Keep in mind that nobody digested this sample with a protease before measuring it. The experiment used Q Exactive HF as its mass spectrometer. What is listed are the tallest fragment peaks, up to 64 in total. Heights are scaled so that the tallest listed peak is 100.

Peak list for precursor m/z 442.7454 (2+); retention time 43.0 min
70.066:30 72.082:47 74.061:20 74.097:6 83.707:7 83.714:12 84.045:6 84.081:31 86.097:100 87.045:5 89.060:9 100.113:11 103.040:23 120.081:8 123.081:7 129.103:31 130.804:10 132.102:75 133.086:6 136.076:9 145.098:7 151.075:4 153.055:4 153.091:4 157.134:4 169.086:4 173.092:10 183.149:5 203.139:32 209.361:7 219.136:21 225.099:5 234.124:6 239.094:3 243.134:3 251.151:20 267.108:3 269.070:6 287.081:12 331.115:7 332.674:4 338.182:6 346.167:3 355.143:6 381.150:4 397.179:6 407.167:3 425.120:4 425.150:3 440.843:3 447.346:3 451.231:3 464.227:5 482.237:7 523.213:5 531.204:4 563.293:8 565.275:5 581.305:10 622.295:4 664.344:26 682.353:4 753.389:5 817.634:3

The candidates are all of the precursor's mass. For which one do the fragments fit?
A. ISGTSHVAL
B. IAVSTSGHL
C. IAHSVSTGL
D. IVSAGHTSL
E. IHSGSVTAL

The answer is E. b and y ion matches: 4 for A, 2 for B, 3 for C, 3 for D and 8 for E.

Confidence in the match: 0.99
Peak assignments:
| m/z | ion |
|---|---|
| 132.102 | y1 |
| 203.139 | y2 |
| 251.151 | b2 |
| 338.182 | b3 |
| 482.237 | b5 |
| 581.305 | b6 |
| 682.353 | b7 |
| 753.389 | b8 |
| 464.227 | b5-H2O |
| 563.293 | b6-H2O |
| 664.344 | b7-H2O |
| 332.674 | b7-H2O 2+ |
| 145.098 | internal TA-CO |
| 173.092 | internal TA |
| 225.099 | internal HS |
| 72.082 | immonium V |
| 74.061 | immonium T |
| 86.097 | immonium L/I |